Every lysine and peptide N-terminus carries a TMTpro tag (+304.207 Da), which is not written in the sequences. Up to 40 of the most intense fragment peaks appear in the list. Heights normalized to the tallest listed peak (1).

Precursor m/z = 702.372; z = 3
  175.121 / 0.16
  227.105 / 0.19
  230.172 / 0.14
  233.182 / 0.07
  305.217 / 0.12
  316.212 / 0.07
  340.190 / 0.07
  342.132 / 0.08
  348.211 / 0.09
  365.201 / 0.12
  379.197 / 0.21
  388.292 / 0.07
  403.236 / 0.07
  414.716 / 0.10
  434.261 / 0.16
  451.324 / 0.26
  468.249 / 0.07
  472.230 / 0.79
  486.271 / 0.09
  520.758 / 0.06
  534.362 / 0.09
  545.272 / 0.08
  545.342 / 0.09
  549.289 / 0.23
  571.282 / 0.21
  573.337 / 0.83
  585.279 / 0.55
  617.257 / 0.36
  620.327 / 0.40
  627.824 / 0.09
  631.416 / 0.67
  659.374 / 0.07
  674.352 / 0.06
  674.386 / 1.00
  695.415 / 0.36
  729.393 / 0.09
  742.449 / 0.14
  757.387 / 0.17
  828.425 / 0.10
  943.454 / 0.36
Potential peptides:
1. EDAHADPEIQPM[Oxidation]K | 99%
Modified residues: oxidation on M12 | Chemical formula: C78[13C]14H147N19[15N]4O30S | Theoretical neutral mass: 2104.0756 Da | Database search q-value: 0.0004 | Protein: Neuronal cell adhesion molecule (Nrcam, Q810U4) | Position in protein: 1156-1168 | Measured neutral mass: 2104.094 Da | Residues the ladder does not order: I9-Q10, P11-M12
Fragment ions:
  175.121 / 0.16 unknown
  227.105 / 0.19 internal-PE
  230.172 / 0.14 unknown
  233.182 / 0.07 unknown
  305.217 / 0.12 cleaved tag
  316.212 / 0.07 y3-CH4SO(2+)
  340.190 / 0.07 internal-PEI
  342.132 / 0.08 internal-DPE
  348.211 / 0.09 y3(2+)
  365.201 / 0.12 unknown
  379.197 / 0.21 b4(2+)
  388.292 / 0.07 unknown
  403.236 / 0.07 unknown
  414.716 / 0.10 b5(2+)
  434.261 / 0.16 b1
  451.324 / 0.26 y1
  468.249 / 0.07 internal-PEIQ
  472.230 / 0.79 b6(2+)
  486.271 / 0.09 unknown
  520.758 / 0.06 b7(2+)
  534.362 / 0.09 y2-CH4SO
  545.272 / 0.08 unknown
  545.342 / 0.09 unknown
  549.289 / 0.23 b2
  571.282 / 0.21 unknown
  573.337 / 0.83 unknown
  585.279 / 0.55 b8(2+)
  617.257 / 0.36 unknown
  620.327 / 0.40 b3
  627.824 / 0.09 unknown
  631.416 / 0.67 y3-CH4SO
  659.374 / 0.07 unknown
  674.352 / 0.06 unknown
  674.386 / 1.00 unknown
  695.415 / 0.36 y3
  729.393 / 0.09 a4
  742.449 / 0.14 unknown
  757.387 / 0.17 b4
  828.425 / 0.10 b5
  943.454 / 0.36 b6

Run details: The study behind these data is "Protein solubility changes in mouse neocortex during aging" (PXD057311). The sample derives from Mus musculus. Protein digestion was performed with trypsin. Instrument: Orbitrap Exploris 480 (fragmentation by HCD).